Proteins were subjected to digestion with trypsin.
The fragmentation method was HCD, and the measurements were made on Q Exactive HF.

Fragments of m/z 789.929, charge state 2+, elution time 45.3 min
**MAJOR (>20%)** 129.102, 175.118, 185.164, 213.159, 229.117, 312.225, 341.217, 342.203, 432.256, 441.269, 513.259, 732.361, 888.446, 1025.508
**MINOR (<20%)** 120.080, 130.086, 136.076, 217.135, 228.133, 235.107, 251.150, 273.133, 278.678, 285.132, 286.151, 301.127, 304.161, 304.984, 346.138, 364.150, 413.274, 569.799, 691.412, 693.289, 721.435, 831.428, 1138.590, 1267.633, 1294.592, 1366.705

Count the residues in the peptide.
Length: 15 residues.

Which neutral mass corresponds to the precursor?
1577.843 Da, from (m/z − 1.00728) × 2.

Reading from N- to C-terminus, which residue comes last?
Arginine, i.e. R.

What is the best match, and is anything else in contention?
VIVEIHGVGQDVASR
Match probability: 0.99

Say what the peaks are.
y10 1025.508
y9 888.446
b2 213.159
b4 441.269
a2 185.164
y1 175.118
y7 732.361
y10^2 513.259
b3 312.225
y4 432.256
internal VE 229.117
internal IVE 342.203
y11 1138.590
y13 1366.705
y8 831.428
a4 413.274
internal IH 251.150
b6 691.412
y12 1267.633
y11^2 569.799